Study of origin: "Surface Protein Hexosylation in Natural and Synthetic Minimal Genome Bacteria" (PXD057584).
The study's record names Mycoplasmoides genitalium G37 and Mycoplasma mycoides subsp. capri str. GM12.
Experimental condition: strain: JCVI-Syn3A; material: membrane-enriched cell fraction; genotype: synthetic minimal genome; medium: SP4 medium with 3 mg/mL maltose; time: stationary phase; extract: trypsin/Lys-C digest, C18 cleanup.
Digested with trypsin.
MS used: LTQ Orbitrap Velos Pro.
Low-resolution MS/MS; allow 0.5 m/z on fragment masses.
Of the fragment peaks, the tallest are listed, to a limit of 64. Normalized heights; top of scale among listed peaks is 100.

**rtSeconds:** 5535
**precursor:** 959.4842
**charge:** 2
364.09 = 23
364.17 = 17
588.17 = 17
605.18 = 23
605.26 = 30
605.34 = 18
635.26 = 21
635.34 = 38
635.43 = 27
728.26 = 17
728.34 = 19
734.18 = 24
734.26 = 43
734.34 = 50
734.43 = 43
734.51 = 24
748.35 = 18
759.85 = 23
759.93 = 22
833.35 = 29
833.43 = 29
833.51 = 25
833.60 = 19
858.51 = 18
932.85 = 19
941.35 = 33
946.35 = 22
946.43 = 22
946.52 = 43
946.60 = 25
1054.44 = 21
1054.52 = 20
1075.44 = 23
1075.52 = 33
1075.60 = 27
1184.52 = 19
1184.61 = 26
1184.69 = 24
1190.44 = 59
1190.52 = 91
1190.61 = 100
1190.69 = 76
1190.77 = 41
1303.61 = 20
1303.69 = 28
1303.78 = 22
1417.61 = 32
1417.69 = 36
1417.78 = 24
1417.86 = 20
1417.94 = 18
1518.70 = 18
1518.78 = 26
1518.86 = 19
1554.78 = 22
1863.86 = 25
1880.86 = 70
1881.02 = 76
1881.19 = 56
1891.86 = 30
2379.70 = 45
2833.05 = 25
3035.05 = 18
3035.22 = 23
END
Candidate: not identified
Precursor neutral mass: 1916.954 Da